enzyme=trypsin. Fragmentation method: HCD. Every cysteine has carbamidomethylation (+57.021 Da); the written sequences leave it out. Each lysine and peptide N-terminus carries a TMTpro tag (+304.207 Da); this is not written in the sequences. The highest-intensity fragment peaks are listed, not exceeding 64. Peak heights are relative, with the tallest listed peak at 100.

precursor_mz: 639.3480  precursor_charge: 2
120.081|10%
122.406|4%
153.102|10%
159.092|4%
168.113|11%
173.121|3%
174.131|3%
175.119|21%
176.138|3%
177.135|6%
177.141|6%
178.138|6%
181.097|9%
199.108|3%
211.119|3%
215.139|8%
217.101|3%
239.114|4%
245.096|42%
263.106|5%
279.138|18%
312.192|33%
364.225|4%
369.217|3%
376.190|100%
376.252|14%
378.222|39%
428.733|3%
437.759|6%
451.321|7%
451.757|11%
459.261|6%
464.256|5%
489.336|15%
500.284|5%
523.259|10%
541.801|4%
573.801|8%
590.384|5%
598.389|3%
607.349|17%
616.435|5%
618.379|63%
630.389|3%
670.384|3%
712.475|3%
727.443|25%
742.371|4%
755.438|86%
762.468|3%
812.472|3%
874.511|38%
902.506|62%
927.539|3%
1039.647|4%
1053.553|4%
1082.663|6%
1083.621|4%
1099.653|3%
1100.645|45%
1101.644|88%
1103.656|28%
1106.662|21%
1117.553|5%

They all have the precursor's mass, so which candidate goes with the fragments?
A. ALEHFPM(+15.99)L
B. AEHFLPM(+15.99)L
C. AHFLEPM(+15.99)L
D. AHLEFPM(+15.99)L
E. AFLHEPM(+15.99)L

Answer: A (ALEHFPM(+15.99)L). Matched b and y ions: 12 for A, 7 for B, 7 for C, 10 for D and 7 for E.

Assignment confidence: 99%
Peak annotations: 376.190 is y3, 755.438 is b4, 618.379 is b3, 902.506 is b5, 245.096 is internal PM(+15.99), 378.222 is b4++, 874.511 is a5, 312.192 is y3-CH4SO, 727.443 is a4, 279.138 is y2, 607.349 is precursor-CH4SO++, 489.336 is b2, 376.252 is b1, 451.757 is b5++, 523.259 is y4, 120.081 is imm(F), 573.801 is b7++, 215.139 is y2-CH4SO, 459.261 is y4-CH4SO, 590.384 is a3, 500.284 is b6++, 369.217 is b4-H2O++, 217.101 is internal PM(+15.99)-CO